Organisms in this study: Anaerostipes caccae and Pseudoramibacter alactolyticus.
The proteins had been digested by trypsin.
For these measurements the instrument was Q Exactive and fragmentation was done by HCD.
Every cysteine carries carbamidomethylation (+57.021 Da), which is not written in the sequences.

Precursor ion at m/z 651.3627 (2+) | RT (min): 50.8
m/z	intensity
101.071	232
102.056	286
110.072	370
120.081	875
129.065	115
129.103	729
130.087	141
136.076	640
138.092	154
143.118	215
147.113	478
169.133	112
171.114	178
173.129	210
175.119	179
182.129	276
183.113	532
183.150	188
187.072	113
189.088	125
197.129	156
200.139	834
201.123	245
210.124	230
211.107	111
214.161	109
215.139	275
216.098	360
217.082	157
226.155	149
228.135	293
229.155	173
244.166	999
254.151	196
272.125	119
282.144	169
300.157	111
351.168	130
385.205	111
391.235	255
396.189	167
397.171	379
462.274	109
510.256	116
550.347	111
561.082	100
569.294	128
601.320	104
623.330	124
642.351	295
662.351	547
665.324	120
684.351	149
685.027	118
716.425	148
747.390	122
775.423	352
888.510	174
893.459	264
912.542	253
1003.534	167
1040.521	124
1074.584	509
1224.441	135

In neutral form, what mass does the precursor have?
From (m/z − 1.00728) × 2 we get 1300.711 Da.

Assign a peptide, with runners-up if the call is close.
QVADLIEAAFPK
Estimated confidence: 99%

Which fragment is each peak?
y2 at 244.166, immonium F at 120.081, a2 at 200.139, y1-H2O at 129.103, y6 at 662.351, y10 at 1074.584, y1 at 147.113, b4-NH3 at 397.171, precursor-H2O^2 at 642.351, b2 at 228.135, immonium E at 102.056, y3 at 391.235, a1 at 101.071, b2-H2O at 210.124, internal VA-CO at 143.118, internal VA at 171.114, y8 at 888.510, b3-NH3 at 282.144, b4-H2O at 396.189, y9 at 1003.534, y2-H2O at 226.155, y1-NH3 at 130.087, internal EAA at 272.125, b5-NH3 at 510.256, internal AD at 187.072, internal ADL at 300.157, b2-NH3 at 211.107, y4 at 462.274